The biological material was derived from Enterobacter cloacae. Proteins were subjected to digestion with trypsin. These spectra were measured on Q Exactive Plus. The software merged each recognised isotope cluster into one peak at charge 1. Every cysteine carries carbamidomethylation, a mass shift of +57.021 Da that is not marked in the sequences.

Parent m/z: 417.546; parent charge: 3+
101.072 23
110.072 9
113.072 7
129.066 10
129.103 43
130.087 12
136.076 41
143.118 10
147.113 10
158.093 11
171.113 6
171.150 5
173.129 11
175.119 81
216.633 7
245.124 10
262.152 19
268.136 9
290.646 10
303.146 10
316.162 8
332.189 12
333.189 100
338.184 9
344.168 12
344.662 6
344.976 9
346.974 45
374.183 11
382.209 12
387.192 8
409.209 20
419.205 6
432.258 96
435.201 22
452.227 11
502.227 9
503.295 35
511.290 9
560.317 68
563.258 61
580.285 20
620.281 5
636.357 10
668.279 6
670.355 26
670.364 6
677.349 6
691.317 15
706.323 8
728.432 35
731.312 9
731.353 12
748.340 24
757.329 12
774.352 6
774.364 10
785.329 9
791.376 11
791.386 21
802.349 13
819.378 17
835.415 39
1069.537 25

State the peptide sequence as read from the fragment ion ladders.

Converting the precursor at m/z 417.546 (3+) to neutral mass gives 1249.616 Da.

For the y series, read from the C-terminus and start from water plus a proton (19.018):
y1 175.119: +156.101 = R
y2 262.152: +87.033 = S
y3 333.189: +71.037 = A
y4 432.258: +99.069 = V
y5 503.295: +71.037 = A
y6 560.317: +57.022 = G
What remains between the final y ion and the whole peptide (MH+)? 690.31 = a gap, not read here

Series: b; read from: N-terminus; start: a proton (1.007):
b? 435.201: +434.194 = a gap, not read here
b? 563.258: +128.057 = Q
b? 691.317: +128.059 = Q
b? 748.340: +57.023 = G
b? 819.378: +71.038 = A

Combined: {434.194}QQGAVASR. These steps give only the mass of each gap.

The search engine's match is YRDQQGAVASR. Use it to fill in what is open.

434.194 Da is YRD, whose residues add up to 434.191.
Its calculated mass is 1249.616 Da, and the precursor gives 1249.616.

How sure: almost certain
Fragment annotation: y1 +R (175.119), y2 +S (262.152), y3 +A (333.189), y4 +V (432.258), y4²⁺ (216.633), y5 +A (503.295), y6 +G (560.317), b3 +YRD (435.201), b4 +Q (563.258), b5 +Q (691.317), b6 +G (748.340), b7 +A (819.378), y1-NH3 (158.093), y2-NH3 (245.124), y3-NH3 (316.162), y7-H2O (670.364), b2-NH3 (303.146), b6-NH3 (731.312), b7-NH3 (802.349), a7 (791.386), GA internal (129.066), AV-CO internal (143.118), AV internal (171.113), immonium Q (101.072), immonium Y (136.076)